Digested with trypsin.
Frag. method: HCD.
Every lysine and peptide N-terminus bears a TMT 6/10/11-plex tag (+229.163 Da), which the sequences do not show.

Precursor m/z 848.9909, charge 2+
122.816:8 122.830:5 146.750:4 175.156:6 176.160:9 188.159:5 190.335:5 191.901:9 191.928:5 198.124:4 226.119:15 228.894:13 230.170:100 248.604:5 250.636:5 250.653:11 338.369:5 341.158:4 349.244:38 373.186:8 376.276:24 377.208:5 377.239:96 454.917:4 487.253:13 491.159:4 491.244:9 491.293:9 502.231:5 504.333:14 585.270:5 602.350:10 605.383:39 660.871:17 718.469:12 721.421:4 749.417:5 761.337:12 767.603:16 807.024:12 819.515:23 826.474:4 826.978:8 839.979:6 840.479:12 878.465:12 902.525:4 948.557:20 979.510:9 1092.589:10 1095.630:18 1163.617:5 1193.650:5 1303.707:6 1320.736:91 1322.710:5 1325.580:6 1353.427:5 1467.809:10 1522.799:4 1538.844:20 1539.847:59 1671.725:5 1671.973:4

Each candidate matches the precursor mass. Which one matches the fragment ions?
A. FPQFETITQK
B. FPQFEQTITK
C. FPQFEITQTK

Answer A: FPQFETITQK. The number of matched b and y ions is 16 for A, 10 for B and 12 for C.

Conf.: 99%
Annotated peaks: {"cleaved tag": 230.170, "b1": 377.239, "y9": 1320.736, "y3": 605.383, "a1": 349.244, "y1": 376.276, "y5": 819.515, "y6": 948.557, "y7": 1095.630, "y9^2": 660.871, "internal-PQ": 226.119, "y2": 504.333, "y4": 718.469, "b5": 878.465, "p-17^2": 840.479, "b3": 602.350, "b7": 1092.589, "b6": 979.510, "internal-PQF": 373.186, "p-18^2": 839.979, "internal-PQFE": 502.231, "b4": 749.417, "b8": 1193.650, "internal-PQ-28": 198.124, "a4": 721.421}